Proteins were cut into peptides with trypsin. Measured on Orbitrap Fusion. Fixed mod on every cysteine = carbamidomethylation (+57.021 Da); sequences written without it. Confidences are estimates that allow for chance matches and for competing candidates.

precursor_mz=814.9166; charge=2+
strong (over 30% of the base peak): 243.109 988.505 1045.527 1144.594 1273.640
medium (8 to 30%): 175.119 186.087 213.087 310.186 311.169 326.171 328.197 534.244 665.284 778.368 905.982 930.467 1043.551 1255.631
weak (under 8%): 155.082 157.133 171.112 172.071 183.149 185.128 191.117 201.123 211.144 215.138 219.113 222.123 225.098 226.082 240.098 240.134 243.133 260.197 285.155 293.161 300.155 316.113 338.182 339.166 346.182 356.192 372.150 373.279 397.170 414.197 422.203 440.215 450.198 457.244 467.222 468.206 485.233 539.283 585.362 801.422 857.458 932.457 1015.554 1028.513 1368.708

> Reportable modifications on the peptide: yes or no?
Negative.

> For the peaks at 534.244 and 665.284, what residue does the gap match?
The match is methionine (M): gap 131.040, residue mass 131.040.

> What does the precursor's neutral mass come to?
Taking the proton mass 1.00728 off the m/z and then multiplying by 2 gives 1627.819 Da.

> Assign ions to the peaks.
175.119 y_1; 346.182 y_3; 534.244 y_5; 665.284 y_6; 778.368 y_7; 988.505 y_9; 1045.527 y_10; 1144.594 y_11; 1273.640 y_12; 186.087 b_2; 243.109 b_3; 356.192 b_4; 485.233 b_5; 1255.631 y_12-H2O; 1368.708 y_13-H2O; 225.098 b_3-H2O; 226.082 b_3-NH3; 338.182 b_4-H2O; 339.166 b_4-NH3; 467.222 b_5-H2O; 468.206 b_5-NH3; 328.197 a_4; 155.082 int(GP); 171.112 int(GI); 172.071 int(NG); 183.149 int(PI-CO); 211.144 int(PI); 215.138 int(IE-CO); 243.133 int(IE); 285.155 int(NGI); 300.155 int(GIE); 414.197 int(NGIE)

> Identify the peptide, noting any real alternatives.
ANGIEVGPILMGMGNR
P(correct): 99%
Other possibilities: none found

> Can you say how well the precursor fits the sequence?
The theoretical value, m/z 814.9160, yields a relative error of +0.7 ppm.

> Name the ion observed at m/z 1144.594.
m/z 1144.594 is labelled y_11, which refers to the last 11 residues (VGPILMGMGNR), charge 1+.

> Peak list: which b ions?
b2, b3, b4 and b5.

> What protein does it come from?
Malate dehydrogenase (SPO2932, Q5LPB6, Ruegeria pomeroyi), residues 714 to 729.